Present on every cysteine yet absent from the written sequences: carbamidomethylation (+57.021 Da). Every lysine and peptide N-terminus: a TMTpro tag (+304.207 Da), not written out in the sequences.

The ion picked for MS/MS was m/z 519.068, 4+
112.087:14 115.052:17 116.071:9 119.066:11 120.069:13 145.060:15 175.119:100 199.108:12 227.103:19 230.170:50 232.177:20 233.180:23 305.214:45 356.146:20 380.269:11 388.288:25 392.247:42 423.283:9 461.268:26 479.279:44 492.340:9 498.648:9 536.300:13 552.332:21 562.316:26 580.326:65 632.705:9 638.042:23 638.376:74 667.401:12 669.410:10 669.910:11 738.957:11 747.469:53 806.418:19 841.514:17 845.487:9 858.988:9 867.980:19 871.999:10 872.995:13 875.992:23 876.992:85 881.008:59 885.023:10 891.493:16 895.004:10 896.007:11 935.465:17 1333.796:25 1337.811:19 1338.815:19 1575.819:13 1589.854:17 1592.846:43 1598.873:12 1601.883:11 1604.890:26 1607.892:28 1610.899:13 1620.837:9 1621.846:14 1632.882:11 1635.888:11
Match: SSTPEEVKKR
Assignment confidence: firm, 99%
Also possible: nothing close
Modified residues: only the fixed ones; Elemental formula: C72[13C]21H160N18[15N]6O27; Theoretical neutral mass: 2072.2411 Da; Share of listed intensity explained: 37%; Bond coverage: 6 of 9; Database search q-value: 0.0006; Protein match: Cofilin-1 (CFL1, P23528); Residues: 23-32; Taxon: Homo sapiens; Precursor neutral mass: 2072.243 Da; Order not fixed by the main ion series: P4-E5, V7-K9
Ion assignments: Imm-R-NH3 at 112.087 | y1 at 175.119 | cleaved tag at 305.214 | int PEE at 356.146 | y4^3+ at 380.269 | b1 at 392.247 | y5^3+ at 423.283 | b2-H2O at 461.268 | b2 at 479.279 | y7^3+ at 498.648 | a3 at 552.332 | b3-H2O at 562.316 | b3 at 580.326 | y7-NH3^2+ at 738.957 | y7^2+ at 747.469 | b5 at 806.418 | y9^2+ at 841.514 | b6 at 935.465

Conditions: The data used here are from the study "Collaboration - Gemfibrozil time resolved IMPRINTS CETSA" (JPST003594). Source organism: Homo sapiens. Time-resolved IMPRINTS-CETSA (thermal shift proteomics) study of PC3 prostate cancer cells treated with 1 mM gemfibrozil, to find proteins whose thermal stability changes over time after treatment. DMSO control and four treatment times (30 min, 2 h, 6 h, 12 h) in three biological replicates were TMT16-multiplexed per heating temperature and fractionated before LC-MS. Recorded for this sample: strain: PC3; fraction: 12. enzyme=trypsin. Fragmentation was carried out by HCD, with Q Exactive as the instrument.